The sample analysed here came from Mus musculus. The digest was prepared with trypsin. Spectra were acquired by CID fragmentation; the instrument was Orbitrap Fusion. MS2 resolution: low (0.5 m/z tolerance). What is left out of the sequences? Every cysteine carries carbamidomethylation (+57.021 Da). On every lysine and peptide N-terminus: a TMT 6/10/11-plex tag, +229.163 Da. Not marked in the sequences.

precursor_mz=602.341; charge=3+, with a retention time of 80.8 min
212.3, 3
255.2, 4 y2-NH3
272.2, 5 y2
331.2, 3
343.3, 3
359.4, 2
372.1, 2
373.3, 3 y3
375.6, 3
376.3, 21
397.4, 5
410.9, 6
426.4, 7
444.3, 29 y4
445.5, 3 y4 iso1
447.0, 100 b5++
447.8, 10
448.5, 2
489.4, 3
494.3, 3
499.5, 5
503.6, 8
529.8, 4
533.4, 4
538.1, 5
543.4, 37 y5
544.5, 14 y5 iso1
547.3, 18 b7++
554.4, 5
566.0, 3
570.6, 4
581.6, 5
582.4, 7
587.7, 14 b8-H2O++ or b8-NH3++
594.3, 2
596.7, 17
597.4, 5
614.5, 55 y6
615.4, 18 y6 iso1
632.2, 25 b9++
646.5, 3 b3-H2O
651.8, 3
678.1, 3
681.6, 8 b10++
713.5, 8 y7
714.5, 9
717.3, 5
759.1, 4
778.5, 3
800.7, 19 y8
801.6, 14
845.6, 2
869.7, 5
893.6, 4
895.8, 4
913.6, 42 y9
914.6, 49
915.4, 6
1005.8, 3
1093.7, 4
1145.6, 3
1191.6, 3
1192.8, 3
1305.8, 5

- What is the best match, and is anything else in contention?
  - RDYIDISVAVATPR, probability 99%